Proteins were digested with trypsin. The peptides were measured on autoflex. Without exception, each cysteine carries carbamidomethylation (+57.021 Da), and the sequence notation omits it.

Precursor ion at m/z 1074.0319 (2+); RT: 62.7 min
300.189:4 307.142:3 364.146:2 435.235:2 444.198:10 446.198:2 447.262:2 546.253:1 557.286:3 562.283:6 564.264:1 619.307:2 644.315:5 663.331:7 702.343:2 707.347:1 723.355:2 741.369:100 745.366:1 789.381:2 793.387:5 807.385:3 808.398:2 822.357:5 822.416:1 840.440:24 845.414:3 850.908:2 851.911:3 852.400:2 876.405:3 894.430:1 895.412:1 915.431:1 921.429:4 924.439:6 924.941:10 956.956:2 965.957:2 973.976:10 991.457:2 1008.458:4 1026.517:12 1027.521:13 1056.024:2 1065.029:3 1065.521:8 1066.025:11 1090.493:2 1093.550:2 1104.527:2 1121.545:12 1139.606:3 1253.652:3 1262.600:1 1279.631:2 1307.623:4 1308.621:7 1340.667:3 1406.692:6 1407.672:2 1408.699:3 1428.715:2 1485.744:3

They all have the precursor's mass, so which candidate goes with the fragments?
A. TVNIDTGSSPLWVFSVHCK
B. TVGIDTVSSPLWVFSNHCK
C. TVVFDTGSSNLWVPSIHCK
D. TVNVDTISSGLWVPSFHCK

C. Matches (b and y ions) = 4 for A, 4 for B, 24 for C and 3 for D.

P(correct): 0.99
Fragment assignments:
300.189	b3
307.142	y2
435.235	int(PSIH)
444.198	y3
447.262	b4
557.286	y4
562.283	b5
644.315	y5
663.331	b6
702.343	b7-H2O
723.355	y6-H2O
741.369	y6
789.381	b8-H2O
793.387	y14++
807.385	b8
822.416	y7-H2O
840.440	y7
850.908	y15++
876.405	b9-H2O
894.430	b9
915.431	y16-H2O++
924.439	y16++
924.941	y16++ 13C
973.976	y17++
1008.458	b10
1026.517	y8
1027.521	y8 13C
1065.029	prec-H2O++
1065.521	prec-NH3++
1066.025	prec-NH3++ 13C
1093.550	a11
1104.527	b11-NH3
1121.545	b11
1139.606	y9
1253.652	y10
1279.631	a12
1307.623	b12
1308.621	b12 13C
1340.667	y11
1406.692	b13
1485.744	b14-H2O